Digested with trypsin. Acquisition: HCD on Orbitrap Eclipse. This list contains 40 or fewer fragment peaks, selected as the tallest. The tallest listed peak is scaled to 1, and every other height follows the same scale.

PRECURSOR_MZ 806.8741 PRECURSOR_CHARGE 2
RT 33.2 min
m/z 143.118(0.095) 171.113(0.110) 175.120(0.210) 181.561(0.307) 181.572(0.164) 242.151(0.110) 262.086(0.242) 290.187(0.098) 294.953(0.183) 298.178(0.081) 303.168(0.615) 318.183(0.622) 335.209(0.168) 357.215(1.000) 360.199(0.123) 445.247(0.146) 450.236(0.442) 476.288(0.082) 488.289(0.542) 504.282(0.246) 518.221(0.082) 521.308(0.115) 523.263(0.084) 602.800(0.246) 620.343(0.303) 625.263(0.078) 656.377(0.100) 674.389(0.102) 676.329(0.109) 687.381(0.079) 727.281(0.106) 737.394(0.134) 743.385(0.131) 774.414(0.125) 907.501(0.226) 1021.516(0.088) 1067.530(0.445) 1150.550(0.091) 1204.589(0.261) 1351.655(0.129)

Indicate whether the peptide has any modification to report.
Yep: carbamidomethylation on C2, carbamidomethylation on C5 and acetylation on K6.

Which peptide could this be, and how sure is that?
1. TC(cam)FHC(cam)K(ac)TLNYAR	0.99

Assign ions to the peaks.
143.118 is immonium K(ac), 175.120 is y1, 262.086 is b2, 360.199 is y6-18^2, 445.247 is y7-18^2, 523.263 is y4, 602.800 is y9^2, 676.329 is y10^2, 737.394 is y6, 907.501 is y7, 1067.530 is y8, 1204.589 is y9, 1351.655 is y10

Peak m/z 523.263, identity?
Ion: y4. m/z: 523.263. Corresponds to the last 4 residues (NYAR), charge 1+.

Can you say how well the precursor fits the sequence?
Calc. m/z 806.8716, error +3.1 ppm.

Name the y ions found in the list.
y1, y4, y6, y7, y8, y9 and y10.